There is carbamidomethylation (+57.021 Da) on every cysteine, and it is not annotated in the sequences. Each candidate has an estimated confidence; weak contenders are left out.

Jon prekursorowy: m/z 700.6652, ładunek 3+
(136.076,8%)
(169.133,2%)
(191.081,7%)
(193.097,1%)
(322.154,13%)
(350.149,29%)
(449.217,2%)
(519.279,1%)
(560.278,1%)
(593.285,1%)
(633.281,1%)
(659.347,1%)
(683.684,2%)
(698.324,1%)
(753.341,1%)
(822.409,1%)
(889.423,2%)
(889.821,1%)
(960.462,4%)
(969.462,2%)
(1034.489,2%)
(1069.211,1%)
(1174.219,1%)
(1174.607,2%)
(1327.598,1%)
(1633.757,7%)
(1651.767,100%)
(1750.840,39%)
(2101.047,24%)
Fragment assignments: y13 at 1651.767 | y14 at 1750.840 | b2 at 350.149 | a2 at 322.154 | immonium Y at 136.076 | y13-18 at 1633.757 | b3 at 449.217 | y8 at 1034.489 | y4 at 519.279
Peptide matches:
1. YWVPVEYEEEEKKEDK [90%]
Molecular formula: C96H138N20O33 | Theoretical neutral mass: 2098.9735 Da | Precursor mass error: +0.1 ppm | Intensity explained: 78% | Protein match: Protein flightless-1 homolog (FLII, Q13045) | Position in protein: 940-955 | Measured neutral mass: 2098.974 Da

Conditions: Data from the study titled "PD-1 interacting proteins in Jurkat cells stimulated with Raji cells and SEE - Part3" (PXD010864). organism=Homo sapiens. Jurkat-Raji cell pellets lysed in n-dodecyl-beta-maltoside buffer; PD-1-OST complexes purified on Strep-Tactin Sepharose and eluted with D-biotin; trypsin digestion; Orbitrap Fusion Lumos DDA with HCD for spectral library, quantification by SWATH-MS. Peptides were generated by digestion with trypsin. Instrument used: Orbitrap Fusion Lumos. Where isotope peaks gave a fragment's charge, it was converted to its singly charged m/z.